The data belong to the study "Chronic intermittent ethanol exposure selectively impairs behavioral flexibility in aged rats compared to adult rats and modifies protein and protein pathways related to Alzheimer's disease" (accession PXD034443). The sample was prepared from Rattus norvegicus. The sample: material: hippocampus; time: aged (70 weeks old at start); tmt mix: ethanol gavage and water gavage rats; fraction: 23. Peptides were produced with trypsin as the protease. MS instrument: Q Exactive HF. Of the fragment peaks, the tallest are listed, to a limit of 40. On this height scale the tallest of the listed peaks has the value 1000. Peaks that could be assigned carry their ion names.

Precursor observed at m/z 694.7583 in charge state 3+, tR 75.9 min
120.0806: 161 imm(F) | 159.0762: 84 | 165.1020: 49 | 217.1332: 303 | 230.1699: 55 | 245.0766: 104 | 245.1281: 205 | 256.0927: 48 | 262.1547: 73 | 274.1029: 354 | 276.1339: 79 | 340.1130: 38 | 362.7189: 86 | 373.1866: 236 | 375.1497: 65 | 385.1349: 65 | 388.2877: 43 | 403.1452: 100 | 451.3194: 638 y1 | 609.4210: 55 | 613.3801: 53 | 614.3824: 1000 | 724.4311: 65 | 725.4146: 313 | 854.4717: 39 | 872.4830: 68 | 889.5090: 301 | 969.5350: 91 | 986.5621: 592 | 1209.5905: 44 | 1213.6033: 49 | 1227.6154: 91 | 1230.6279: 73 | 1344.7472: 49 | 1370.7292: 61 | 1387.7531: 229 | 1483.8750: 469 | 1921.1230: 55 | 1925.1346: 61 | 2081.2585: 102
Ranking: {"[TMTpro]-K[TMTpro]LVFC[Carbamidomethyl]EVFK[TMTpro]": 0.30}
Precursor neutral mass: 2081.253 Da